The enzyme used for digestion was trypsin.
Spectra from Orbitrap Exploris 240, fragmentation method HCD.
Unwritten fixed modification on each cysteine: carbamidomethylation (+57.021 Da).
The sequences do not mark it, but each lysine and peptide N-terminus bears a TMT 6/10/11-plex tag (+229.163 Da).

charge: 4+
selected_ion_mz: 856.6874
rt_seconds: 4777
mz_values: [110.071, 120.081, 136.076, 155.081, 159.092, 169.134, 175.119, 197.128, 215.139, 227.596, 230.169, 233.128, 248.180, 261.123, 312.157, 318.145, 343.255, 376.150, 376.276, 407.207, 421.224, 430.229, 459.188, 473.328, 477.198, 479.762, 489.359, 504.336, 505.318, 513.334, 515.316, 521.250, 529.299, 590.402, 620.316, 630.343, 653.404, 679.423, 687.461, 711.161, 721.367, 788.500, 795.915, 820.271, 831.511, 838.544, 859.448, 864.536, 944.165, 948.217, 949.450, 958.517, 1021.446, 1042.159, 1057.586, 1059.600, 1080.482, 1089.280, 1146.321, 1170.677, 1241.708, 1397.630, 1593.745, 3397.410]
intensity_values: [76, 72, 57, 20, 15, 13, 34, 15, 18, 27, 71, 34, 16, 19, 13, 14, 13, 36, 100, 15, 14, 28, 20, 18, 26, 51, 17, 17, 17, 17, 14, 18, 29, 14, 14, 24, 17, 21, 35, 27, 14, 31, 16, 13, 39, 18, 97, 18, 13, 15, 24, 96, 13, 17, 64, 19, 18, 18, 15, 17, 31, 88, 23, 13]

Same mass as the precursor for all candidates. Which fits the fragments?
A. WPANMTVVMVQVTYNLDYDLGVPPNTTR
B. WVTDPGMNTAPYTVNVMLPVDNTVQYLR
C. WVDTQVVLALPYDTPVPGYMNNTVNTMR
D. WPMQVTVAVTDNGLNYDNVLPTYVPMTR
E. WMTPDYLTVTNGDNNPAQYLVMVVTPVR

C
Matched b and y fragment ions: 2 for A, 2 for B, 16 for C, 3 for D and 1 for E.

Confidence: very strong, 99%
Peak labels:
175.12	y1+
407.21	y3+
521.25	y4+
620.32	y5+
721.37	y6+
949.45	y8+
1080.48	y9+
1397.63	y12+
1593.75	y14+
515.32	b2+
630.34	b3+
859.45	b5+
958.52	b6+
1057.59	b7+
1170.68	b8+
1241.71	b9+
318.15	int PGY
376.15	int PYD
477.20	int PYDT
136.08	imm. Y
159.09	imm. W
230.17	cleaved tag